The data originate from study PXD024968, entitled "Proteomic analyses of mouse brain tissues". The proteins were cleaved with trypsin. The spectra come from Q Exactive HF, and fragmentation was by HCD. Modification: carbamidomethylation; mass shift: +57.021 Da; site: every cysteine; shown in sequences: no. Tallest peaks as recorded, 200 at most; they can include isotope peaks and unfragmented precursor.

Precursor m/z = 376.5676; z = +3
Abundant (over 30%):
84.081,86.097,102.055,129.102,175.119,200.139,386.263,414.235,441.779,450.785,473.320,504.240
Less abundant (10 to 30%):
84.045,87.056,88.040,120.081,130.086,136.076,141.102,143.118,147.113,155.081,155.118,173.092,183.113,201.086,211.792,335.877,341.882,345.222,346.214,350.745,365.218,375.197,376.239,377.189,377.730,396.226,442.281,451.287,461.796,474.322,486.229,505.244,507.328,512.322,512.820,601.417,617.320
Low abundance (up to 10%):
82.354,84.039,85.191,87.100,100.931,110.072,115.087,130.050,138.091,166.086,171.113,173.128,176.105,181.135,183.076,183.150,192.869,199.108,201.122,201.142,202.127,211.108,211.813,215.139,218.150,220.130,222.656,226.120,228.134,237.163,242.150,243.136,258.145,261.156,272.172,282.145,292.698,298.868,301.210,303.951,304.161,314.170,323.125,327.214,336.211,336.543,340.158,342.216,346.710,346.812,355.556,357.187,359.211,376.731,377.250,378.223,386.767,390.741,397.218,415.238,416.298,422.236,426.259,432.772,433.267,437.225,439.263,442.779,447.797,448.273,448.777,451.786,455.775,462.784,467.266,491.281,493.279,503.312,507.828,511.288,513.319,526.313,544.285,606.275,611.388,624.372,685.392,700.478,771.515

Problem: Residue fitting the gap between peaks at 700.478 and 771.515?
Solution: Difference 71.037, in line with alanine (A) (residue mass 71.037).

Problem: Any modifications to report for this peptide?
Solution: None.

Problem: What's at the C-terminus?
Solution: K = lysine.

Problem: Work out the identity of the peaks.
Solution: y1 +K at 147.113 | y3 +LR at 416.298 | y4 +G at 473.320 | y4(2+) at 237.163 | y5 +K at 601.417 | y5(2+) at 301.210 | y6 +V at 700.478 | y6(2+) at 350.745 | y7 +A at 771.515 | y7(2+) at 386.263 | y8(2+) +E at 450.785 | y9(2+) +I at 507.328 | b2 +NI at 228.134 | y1-H2O at 129.102 | y1-NH3 at 130.086 | y5-NH3(2+) at 292.698 | y8-H2O(2+) at 441.779 | b2-NH3 at 211.108 | a1 at 87.056 | a2 at 200.139 | internal IEA at 314.170 | internal GLR at 327.214 | immonium E-H2O at 84.045 | immonium K-NH3 at 84.081 | immonium L/I at 86.097 | immonium E at 102.055 | immonium L/I M+1 at 87.100 | a2 M+1 at 201.142 | y7(2+) M+1 at 386.767 | y8-H2O(2+) M+1 at 442.281 | y8-H2O(2+) M+2 at 442.779 | y8(2+) M+1 at 451.287 | y8(2+) M+2 at 451.786 | y4 M+1 at 474.322 | y9(2+) M+1 at 507.828

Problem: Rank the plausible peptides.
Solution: NIEAVKGLRK, probability 99%
Further peaks fit a co-eluting peptide: KTPSPIEAER, charge 3, m/z 376.54; its peaks: y1 at 175.119 | y2 at 304.161 | y3 at 375.197 | b4 at 414.235 | y4 at 504.240 | b5 at 511.288 | b6 at 624.372